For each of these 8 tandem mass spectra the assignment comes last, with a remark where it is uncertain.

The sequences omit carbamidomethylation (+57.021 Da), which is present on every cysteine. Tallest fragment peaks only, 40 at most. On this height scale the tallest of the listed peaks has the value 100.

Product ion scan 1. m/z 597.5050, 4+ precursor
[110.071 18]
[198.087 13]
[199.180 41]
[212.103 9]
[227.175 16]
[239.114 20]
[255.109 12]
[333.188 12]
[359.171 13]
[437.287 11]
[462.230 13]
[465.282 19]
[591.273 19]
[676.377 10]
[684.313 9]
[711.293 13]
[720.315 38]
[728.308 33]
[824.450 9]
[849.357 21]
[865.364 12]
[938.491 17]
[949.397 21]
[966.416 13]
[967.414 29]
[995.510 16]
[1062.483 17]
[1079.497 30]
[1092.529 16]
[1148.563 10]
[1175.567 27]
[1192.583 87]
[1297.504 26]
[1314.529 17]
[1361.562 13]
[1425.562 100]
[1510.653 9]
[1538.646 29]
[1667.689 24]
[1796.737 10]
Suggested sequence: M[Oxidation]QQNIQELEEQLEEEESAR, carrying a calcium ion in place of two protons (+37.947 Da) at an undetermined site, 40%
Measured neutral mass: 2385.991 Da
Assignments: b2-CH4SO = 212.103, y3 = 333.188, y4 = 462.230, y5 = 591.273, y6 = 720.315, y7 = 849.357, b10 = 1297.504, b11-CH4SO = 1361.562, b11 = 1425.562, a12 = 1510.653, b12 = 1538.646, b13 = 1667.689, b14 = 1796.737

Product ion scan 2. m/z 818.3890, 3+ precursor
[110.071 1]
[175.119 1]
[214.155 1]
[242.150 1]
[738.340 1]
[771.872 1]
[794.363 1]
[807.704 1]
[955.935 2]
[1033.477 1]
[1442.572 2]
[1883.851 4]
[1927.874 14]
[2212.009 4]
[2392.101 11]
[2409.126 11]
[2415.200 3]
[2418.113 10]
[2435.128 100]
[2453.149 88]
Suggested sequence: QLFHPEQLITGKEDAANNYAR with a calcium ion in place of two protons (+37.947 Da) (unlocalised), 40%
Measured neutral mass: 2452.145 Da
Assignments: imm H = 110.071, y1 = 175.119, a2 = 214.155, b2 = 242.150, b13-NH3^2 = 771.872, y17-NH3^2 = 955.935, y17 = 1927.874, y19 = 2212.009, precursor = 2453.149

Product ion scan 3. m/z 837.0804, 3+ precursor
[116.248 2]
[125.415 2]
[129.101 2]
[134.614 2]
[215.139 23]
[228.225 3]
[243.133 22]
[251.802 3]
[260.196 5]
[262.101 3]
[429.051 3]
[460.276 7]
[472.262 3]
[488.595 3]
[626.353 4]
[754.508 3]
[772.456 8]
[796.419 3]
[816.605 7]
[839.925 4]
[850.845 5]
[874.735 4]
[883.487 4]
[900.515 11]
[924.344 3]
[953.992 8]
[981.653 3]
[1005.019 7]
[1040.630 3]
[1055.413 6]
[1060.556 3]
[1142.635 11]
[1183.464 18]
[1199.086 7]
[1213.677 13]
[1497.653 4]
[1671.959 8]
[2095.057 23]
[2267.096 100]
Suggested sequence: LEGDSTDLSDQIAELQAQIAELK and a sodium ion in place of a proton (+21.982 Da), position not fixed by the fragments, 90%
Measured neutral mass: 2508.219 Da
Assignments: y1-H2O = 129.101, a2 = 215.139, b2 = 243.133, y2 = 260.196, y4 = 460.276, y7 = 772.456, y14^2 = 796.419, y8-NH3 = 883.487, y8 = 900.515, y17^2 = 953.992, b10 = 1055.413, y10 = 1142.635, b11 = 1183.464, y11 = 1213.677, y19 = 2095.057, y21 = 2267.096

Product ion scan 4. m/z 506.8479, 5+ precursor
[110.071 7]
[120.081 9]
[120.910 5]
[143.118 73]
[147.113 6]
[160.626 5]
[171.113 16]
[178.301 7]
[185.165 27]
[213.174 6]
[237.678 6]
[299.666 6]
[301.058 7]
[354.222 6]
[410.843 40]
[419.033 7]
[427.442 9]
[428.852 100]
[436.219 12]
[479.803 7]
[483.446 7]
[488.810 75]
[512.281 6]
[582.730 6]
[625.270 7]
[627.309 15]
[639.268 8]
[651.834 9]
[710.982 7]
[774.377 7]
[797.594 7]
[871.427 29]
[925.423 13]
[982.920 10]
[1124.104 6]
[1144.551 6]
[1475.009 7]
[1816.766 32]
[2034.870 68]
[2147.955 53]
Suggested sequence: no reliable match
Measured neutral mass: 2529.203 Da

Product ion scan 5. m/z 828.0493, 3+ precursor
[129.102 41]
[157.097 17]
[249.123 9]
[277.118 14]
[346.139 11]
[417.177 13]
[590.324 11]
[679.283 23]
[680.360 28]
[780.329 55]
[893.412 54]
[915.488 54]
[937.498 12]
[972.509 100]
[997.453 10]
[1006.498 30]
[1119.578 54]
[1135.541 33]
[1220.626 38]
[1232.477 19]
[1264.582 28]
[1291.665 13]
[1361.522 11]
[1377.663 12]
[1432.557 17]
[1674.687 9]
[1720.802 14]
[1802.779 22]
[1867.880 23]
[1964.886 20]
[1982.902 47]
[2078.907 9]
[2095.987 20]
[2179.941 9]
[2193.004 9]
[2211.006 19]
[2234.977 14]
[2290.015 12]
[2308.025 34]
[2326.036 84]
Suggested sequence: GVDDLDFFIGDEAIEKPTYATK with a calcium ion in place of two protons (+37.947 Da); the site is not settled, 90%
Measured neutral mass: 2481.126 Da
Assignments: a2 = 129.102, b2 = 157.097, y6 = 680.360, y8 = 937.498, b11 = 1232.477, b12 = 1361.522, b13 = 1432.557, b15 = 1674.687, y15 = 1720.802, b16 = 1802.779, y16 = 1867.880, y17-H2O = 1964.886, y17 = 1982.902, y18 = 2095.987, y19-H2O = 2193.004, y19 = 2211.006, b20 = 2234.977, y20-H2O = 2308.025, y20 = 2326.036

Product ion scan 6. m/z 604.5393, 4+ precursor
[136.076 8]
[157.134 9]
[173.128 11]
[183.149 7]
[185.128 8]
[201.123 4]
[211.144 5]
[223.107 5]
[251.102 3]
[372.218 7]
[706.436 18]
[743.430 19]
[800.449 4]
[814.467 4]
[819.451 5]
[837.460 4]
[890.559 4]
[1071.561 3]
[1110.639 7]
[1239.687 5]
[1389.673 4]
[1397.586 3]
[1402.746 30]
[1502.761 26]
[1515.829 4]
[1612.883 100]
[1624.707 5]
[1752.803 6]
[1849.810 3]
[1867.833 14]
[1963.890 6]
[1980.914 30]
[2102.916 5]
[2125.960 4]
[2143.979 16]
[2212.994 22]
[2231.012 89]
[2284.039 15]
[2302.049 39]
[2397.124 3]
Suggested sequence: LASYLDKVQALEEANNDLENK and a calcium ion in place of two protons (+37.947 Da), position not fixed by the fragments, 40%
Measured neutral mass: 2414.128 Da
Assignments: imm Y = 136.076, a2 = 157.134, b2 = 185.128, internal-SY-CO = 223.107, internal-SY = 251.102, y12 = 1397.586, y14 = 1624.707, y15 = 1752.803, y16-H2O = 1849.810, y16 = 1867.833, y17-NH3 = 1963.890, y17 = 1980.914, y18-H2O = 2125.960, y18 = 2143.979, y19-H2O = 2212.994, y19 = 2231.012, y20-H2O = 2284.039, y20 = 2302.049

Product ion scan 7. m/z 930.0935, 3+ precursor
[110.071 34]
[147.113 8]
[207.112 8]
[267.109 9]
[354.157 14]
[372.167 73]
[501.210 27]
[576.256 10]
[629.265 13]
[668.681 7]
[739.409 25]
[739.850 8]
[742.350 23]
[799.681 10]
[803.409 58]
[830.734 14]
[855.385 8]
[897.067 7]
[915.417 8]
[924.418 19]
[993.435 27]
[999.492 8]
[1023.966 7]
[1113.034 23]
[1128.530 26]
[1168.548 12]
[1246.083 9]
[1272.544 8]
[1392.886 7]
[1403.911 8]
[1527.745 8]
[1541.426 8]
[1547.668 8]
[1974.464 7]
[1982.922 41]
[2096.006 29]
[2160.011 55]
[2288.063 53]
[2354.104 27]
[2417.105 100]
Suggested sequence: AYHEQLSVAEITNACFEPANQM[Oxidation]VK and a sodium ion in place of a proton (+21.982 Da), position not fixed by the fragments, 40%
Measured neutral mass: 2787.259 Da
Assignments: imm H = 110.071, y1 = 147.113, a2 = 207.112, internal-HE = 267.109, b3-H2O = 354.157, b3 = 372.167, b4 = 501.210, b5 = 629.265, y7-CH4SO = 739.409, b6 = 742.350, y7 = 803.409, precursor-NH3^3 = 924.418, b17^2 = 993.435, b9 = 999.492, y18^2 = 1023.966, b10 = 1128.530, b14 = 1527.745, y13 = 1547.668, y18-CH4SO = 1982.922, y19-CH4SO = 2096.006, y19 = 2160.011, y20 = 2288.063, y21 = 2417.105

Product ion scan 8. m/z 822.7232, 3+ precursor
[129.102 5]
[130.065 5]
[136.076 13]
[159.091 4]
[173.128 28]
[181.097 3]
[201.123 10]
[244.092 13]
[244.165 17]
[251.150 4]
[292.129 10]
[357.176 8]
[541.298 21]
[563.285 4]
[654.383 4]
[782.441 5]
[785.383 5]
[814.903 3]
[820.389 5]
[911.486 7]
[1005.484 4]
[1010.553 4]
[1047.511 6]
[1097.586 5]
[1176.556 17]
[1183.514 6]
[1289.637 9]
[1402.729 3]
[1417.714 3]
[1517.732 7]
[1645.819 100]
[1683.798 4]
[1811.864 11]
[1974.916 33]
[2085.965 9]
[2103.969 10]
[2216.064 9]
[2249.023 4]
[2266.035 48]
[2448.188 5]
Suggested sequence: not identified
Measured neutral mass: 2465.148 Da

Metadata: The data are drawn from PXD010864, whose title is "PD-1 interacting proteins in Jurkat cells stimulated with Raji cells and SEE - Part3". Species sampled: Homo sapiens. Affinity purification-mass spectrometry of Twin-Strep-tagged PD-1 expressed in Jurkat T cells to define the PD-1 interactome after contact with Raji B cells, with or without PD-L1 and the superantigen SEE. Cells were lysed before or 2 and 5 min after contact, with untagged PD-1 Jurkat cells as specificity controls, in three biological replicates. The runs here are peak lists from data-dependent runs used for spectral library building. Digestion was done with trypsin. Instrument for these spectra: Orbitrap Fusion Lumos. Processing: isotope clusters collapsed and converted to charge 1; other peaks left as measured.